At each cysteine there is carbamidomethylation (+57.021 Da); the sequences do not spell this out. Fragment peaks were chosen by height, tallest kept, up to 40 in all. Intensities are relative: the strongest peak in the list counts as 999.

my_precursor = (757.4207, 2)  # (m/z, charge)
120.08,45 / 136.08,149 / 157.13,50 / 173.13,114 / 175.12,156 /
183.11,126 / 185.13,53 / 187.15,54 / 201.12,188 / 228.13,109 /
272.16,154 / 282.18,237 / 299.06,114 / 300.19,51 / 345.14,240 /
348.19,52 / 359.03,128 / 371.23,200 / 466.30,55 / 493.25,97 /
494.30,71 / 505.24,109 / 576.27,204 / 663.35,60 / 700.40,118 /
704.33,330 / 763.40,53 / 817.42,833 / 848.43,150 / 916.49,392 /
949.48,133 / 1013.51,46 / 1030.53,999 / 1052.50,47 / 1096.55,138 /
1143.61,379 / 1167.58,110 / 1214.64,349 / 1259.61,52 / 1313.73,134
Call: VTVALNVLQASQDR
ID confidence: confident, 99%
Modifications: none
Elemental formula: C64H112N20O22
Error: +0.6 ppm
Bond coverage: 10 of 13
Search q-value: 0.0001
Precursor neutral mass: 1512.827 Da
Residues whose order the peaks leave open: V1-T2, S11-D13
Fragment ions: 157.13 = internal-AL-CO; 173.13 = a2; 175.12 = y1; 183.11 = b2-H2O; 185.13 = internal-AL; 201.12 = b2; 228.13 = internal-LN; 272.16 = internal-TVA; 282.18 = b3-H2O; 300.19 = b3; 371.23 = b4; 466.30 = b5-H2O; 505.24 = y4; 576.27 = y5; 704.33 = y6; 817.42 = y7; 916.49 = y8; 1013.51 = y9-NH3; 1030.53 = y9; 1143.61 = y10; 1214.64 = y11; 1313.73 = y12

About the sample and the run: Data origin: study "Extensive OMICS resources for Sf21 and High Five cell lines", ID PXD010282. Species in the dataset: Spodoptera frugiperda and Trichoplusia ni. Sample details: strain: High Five; material: cells; extract: tryptic peptides, high pH reversed-phase prefractionated; method: MaxQuant Andromeda peak list, HCD FTMS. The digestion used trypsin. Peaks come from MaxQuant's processed lists, in which most multiply charged fragments are given as 1+.